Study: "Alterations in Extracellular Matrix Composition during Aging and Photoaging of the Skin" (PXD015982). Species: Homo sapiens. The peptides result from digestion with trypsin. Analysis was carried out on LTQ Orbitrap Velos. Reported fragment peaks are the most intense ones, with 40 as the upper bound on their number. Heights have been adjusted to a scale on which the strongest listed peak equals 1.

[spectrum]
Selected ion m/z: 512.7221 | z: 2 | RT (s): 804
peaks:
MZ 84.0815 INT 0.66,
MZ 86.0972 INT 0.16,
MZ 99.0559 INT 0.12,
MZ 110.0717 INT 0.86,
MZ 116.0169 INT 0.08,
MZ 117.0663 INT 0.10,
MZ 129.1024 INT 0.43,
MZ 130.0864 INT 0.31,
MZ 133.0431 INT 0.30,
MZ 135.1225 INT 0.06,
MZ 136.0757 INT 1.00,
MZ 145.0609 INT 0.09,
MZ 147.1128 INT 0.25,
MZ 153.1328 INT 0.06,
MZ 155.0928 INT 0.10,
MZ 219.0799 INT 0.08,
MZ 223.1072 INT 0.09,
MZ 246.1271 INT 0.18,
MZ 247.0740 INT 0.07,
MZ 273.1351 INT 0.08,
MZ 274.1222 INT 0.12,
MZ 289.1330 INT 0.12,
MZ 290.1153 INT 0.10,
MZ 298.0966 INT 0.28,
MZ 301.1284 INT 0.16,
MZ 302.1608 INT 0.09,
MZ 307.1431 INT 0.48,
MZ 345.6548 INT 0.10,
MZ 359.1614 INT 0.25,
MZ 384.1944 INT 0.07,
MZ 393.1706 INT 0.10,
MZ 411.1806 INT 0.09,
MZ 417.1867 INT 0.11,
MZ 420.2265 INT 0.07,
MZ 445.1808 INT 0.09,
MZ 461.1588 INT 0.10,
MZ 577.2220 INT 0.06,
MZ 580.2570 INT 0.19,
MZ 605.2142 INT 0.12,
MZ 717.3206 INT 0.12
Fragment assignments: 147.1128 (y(1)) | 307.1431 (y(2)) | 420.2265 (y(3)) | 580.2570 (y(4)) | 717.3206 (y(5)) | 359.1614 (y(5)++) | 145.0609 (b(2)) | 445.1808 (b(4)) | 605.2142 (b(5)) | 129.1024 (y(1)-H2O) | 130.0864 (y(1)-NH3) | 289.1330 (y(2)-H2O) | 290.1153 (b(3)-H2O) | 117.0663 (a(2)) | 417.1867 (a(4)) | 577.2220 (a(5)) | 246.1271 (internal C[Carbamidomethyl]I-CO) | 273.1351 (internal YH-CO) | 274.1222 (internal C[Carbamidomethyl]I) | 298.0966 (internal HC[Carbamidomethyl]) | 301.1284 (internal YH) | 411.1806 (internal HC[Carbamidomethyl]I) | 461.1588 (internal YHC[Carbamidomethyl]) | 84.0815 (K-NH3 immonium) | 86.0972 (L/I immonium) | 110.0717 (H immonium) | 133.0431 (C(cam) immonium) | 136.0757 (Y immonium)
First choice: GSYHC[Carbamidomethyl]IC[Carbamidomethyl]K
Match confidence: 0.99
PTMs: carbamidomethylation on C5 and carbamidomethylation on C7
Calculated mass: 1023.4266 Da
Error: +3.0 ppm
Intensity explained: 87%
Bond coverage: 6 of 7
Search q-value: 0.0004
Order not shown by the fragments: G1-S2